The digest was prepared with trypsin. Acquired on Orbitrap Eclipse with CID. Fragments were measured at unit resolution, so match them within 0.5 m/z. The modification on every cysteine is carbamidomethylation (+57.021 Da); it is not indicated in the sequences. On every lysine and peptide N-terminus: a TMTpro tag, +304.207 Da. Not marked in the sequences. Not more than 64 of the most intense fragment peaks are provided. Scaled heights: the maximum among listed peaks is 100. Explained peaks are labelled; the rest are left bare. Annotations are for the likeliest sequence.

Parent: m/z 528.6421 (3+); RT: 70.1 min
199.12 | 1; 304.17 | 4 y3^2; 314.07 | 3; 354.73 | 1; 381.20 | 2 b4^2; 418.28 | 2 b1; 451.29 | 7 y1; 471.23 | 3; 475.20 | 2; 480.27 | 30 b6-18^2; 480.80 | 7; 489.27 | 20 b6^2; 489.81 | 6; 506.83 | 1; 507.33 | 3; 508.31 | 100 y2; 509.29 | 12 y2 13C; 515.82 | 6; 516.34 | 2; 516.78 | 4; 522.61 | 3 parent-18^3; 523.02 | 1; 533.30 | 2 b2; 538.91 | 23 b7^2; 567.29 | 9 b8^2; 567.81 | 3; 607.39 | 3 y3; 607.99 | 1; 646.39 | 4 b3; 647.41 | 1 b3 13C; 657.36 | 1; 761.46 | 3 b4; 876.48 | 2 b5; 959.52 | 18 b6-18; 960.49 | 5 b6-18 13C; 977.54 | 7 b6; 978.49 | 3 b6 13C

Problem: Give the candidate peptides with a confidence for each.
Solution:
  IDLDDTVGK	confident

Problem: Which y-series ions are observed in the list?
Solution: y1, y2 and y3.

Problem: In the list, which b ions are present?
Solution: b1, b2, b3, b4, b5, b6, b7 and b8.

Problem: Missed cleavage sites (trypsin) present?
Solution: There are none.